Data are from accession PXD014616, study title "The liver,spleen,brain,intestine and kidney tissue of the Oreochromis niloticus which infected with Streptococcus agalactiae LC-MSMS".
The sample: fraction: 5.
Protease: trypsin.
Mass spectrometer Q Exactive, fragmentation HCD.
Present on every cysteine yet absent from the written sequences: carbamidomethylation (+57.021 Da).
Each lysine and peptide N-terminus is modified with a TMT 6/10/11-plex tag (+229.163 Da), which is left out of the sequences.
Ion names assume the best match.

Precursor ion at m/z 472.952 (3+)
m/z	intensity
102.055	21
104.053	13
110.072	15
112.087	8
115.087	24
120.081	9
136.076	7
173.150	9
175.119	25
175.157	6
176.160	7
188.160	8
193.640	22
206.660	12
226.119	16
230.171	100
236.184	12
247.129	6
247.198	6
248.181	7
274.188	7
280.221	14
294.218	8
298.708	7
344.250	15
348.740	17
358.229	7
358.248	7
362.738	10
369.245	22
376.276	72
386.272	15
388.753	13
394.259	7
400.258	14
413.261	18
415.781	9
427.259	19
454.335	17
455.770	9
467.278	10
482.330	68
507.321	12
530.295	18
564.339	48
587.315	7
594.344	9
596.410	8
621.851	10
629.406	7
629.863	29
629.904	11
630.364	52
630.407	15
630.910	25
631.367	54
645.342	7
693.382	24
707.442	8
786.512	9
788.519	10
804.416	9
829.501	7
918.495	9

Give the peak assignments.
y1 +K: 376.276
y2 +M: 507.321
y3 +G: 564.339
y4 +E: 693.382
y6 +PQ: 918.495
b1 +R: 386.272
b1++: 193.640
b3 +IP: 596.410
b3++: 298.708
b4++ +Q: 362.738
b5++ +E: 427.259
b6++ +G: 455.770
y5-NH3: 804.416
b2-NH3: 482.330
b4-NH3: 707.442
prec-NH3+++: 467.278
imm E: 102.055
imm M: 104.053
imm R-NH3: 112.087
whole tag: 230.171

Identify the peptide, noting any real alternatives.
RIPQEGMK, 99%

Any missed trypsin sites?
1 left uncut: after R1.